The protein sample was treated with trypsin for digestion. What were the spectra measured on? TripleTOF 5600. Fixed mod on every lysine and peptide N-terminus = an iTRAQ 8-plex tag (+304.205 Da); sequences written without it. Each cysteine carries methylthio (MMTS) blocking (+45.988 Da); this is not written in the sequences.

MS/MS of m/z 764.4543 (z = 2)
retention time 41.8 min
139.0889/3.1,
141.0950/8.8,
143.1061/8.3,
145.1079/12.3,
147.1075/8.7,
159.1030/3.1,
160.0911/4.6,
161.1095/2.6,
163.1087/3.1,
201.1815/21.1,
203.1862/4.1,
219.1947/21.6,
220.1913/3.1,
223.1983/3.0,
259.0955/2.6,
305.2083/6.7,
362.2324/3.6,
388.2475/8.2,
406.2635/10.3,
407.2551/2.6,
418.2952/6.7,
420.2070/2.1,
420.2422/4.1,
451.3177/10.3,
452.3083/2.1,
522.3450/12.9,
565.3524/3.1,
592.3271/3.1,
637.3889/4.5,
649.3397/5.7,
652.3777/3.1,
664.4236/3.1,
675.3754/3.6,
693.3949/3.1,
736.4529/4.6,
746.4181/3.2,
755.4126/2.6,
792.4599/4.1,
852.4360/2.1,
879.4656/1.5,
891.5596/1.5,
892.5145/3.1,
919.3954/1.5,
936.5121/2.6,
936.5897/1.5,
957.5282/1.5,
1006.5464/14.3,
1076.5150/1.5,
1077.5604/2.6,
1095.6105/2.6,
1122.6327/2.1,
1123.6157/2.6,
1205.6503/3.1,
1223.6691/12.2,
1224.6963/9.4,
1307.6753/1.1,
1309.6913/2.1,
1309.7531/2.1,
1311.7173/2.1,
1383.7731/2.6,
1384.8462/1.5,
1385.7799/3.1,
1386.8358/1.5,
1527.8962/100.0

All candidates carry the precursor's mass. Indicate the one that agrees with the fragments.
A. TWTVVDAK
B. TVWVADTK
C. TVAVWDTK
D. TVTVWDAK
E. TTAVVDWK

A, which is TWTVVDAK. Counting the matched b and y ions gives 9 for A, 3 for B, 3 for C, 6 for D and 4 for E.

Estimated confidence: 0.99
Marked peaks: {"1527.8962": "prec", "1006.5464": "b6", "522.3450": "y2", "406.2635": "b1", "451.3177": "y1", "736.4529": "y4", "637.3889": "y3", "792.4599": "b4", "675.3754": "b3-H2O", "693.3949": "b3", "1122.6327": "y7"}